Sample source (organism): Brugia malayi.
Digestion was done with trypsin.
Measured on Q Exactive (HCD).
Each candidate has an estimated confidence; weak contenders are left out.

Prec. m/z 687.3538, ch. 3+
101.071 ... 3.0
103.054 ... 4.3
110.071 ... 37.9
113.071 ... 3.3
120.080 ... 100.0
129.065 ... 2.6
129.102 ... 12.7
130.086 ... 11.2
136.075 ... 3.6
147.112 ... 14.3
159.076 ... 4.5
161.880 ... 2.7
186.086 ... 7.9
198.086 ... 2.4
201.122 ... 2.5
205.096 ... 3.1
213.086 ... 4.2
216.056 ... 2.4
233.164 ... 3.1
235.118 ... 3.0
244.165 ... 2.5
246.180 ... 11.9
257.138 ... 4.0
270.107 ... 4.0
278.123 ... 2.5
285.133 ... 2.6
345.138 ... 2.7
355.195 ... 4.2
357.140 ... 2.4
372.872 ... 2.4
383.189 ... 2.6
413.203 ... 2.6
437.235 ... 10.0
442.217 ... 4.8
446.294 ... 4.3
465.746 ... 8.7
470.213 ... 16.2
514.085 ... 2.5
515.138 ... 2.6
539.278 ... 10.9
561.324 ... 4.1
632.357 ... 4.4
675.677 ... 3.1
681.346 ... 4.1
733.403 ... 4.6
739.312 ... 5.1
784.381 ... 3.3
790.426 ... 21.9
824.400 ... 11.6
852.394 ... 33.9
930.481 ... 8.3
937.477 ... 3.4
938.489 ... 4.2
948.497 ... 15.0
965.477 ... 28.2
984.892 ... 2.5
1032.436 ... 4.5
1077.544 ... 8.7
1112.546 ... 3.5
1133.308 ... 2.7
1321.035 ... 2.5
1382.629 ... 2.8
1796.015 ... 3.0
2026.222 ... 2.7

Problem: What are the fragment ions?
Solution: 147.112 [y_1], 246.180 [y_2], 446.294 [y_4], 561.324 [y_5], 632.357 [y_6], 733.403 [y_7], 790.426 [y_8], 948.497 [y_10], 186.086 [b_2], 470.213 [b_4], 739.312 [b_7], 852.394 [b_8], 965.477 [b_9], 1112.546 [b_10], 129.102 [y_1-H2O], 130.086 [y_1-NH3], 437.235 [y_9-H2O^2+], 930.481 [y_10-H2O], 465.746 [y_10-H2O^2+], 1077.544 [y_11-H2O], 539.278 [y_11-H2O^2+], 442.217 [a_4], 824.400 [a_8], 937.477 [a_9], 681.346 [precursor-H2O^3+], 159.076 [internal GT], 201.122 [internal SI], 205.096 [internal FG], 213.086 [internal PD], 235.118 [internal HP], 257.138 [internal FH-CO], 270.107 [internal PDG], 285.133 [internal FH], 345.138 [internal GTAD], 383.189 [internal PDGL], 101.071 [imm Q], 110.071 [imm H], 120.080 [imm F]

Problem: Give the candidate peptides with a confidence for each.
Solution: {"GQFHPDGLIFGTGTADSIVK": 0.99}

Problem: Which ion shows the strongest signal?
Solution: Assignment for m/z 120.080: imm F, i.e. the immonium ion of phenylalanine.

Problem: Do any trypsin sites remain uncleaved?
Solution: None present.